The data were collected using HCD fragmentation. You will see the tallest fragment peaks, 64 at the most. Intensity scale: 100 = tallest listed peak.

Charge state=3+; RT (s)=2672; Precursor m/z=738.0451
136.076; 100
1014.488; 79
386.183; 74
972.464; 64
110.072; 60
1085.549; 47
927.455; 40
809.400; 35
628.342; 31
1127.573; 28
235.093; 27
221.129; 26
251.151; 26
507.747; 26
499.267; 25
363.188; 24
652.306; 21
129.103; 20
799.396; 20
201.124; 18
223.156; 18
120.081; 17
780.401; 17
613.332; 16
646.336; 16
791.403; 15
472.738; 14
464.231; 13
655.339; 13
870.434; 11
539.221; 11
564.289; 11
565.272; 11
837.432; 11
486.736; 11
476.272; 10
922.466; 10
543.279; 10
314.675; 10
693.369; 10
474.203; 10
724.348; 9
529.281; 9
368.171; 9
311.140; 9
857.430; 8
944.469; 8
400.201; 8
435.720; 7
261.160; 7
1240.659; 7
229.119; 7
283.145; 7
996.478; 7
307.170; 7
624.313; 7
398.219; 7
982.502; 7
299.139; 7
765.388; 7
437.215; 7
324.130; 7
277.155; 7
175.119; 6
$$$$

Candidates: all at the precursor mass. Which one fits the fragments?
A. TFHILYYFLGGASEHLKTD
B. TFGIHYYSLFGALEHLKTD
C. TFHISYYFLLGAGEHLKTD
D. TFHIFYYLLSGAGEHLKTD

TFHIFYYLLSGAGEHLKTD, candidate D.

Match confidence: 0.99
Fragment matches: 110.072 [imm. H] | 120.081 [imm. F] | 136.076 [imm. Y] | 201.124 [internal LS] | 221.129 [a(2)] | 223.156 [internal HI-CO] | 235.093 [y(2)] | 251.151 [internal HI] | 261.160 [internal IF] | 277.155 [internal YL] | 283.145 [internal FY-CO] | 307.170 [y(5)²⁺] | 311.140 [internal FY] | 324.130 [internal GEH] | 363.188 [y(3)] | 368.171 [b(3)-H2O] | 386.183 [b(3)] | 398.219 [internal FHI] | 400.201 [y(7)²⁺] | 435.720 [y(8)²⁺] | 437.215 [internal GEHL] | 464.231 [y(9)²⁺] | 474.203 [internal FYY] | 476.272 [y(4)] | 486.736 [b(7)²⁺] | 499.267 [b(4)] | 507.747 [y(10)²⁺] | 543.279 [b(8)²⁺] | 564.289 [y(11)²⁺] | 613.332 [y(5)] | 646.336 [b(5)] | 655.339 [y(17)³⁺] | 799.396 [y(7)] | 809.400 [b(6)] | 857.430 [y(15)²⁺] | 870.434 [y(8)] | 927.455 [y(9)] | 944.469 [a(7)] | 972.464 [b(7)] | 982.502 [y(17)²⁺] | 996.478 [y(10)-H2O] | 1014.488 [y(10)] | 1085.549 [b(8)] | 1127.573 [y(11)] | 1240.659 [y(12)]